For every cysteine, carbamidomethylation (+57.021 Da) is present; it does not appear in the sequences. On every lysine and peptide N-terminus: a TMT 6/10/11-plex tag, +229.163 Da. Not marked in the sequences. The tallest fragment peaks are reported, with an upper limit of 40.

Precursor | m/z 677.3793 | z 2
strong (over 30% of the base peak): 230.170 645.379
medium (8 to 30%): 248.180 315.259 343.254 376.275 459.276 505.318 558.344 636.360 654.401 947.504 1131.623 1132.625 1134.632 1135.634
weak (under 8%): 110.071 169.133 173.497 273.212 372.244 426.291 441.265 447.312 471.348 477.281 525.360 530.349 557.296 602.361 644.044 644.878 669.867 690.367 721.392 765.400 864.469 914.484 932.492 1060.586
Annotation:
y1	376.28
y2	505.32
y3	636.36
y4	765.40
y5	864.47
b1	343.25
y6-CH4SO	947.50
b2-CH4SO	426.29
b3-CH4SO	525.36
b4-CH4SO	654.40
b6-CH4SO	914.48
a1	315.26
p-CH4SO^2	645.38
intact tag	230.17
Suggested sequence: LM[Oxidation]VEMEK - 99%
Modifications: oxidation on M2
Formula: C53[13C]8H106N10[15N]2O17S2
Mass error: -0.7 ppm
Explained intensity: 58%
Precursor neutral mass: 1352.744 Da
Stretches of unproven order: none

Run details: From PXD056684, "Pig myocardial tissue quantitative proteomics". Origin (species): Sus scrofa domesticus. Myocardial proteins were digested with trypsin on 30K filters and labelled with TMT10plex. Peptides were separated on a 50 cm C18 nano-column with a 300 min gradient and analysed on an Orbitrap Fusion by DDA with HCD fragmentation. Conditions of this sample: strain: Large White; material: myocardial tissue. Digestion: trypsin. The mass spectrometer used was Orbitrap Fusion, with HCD as the fragmentation method.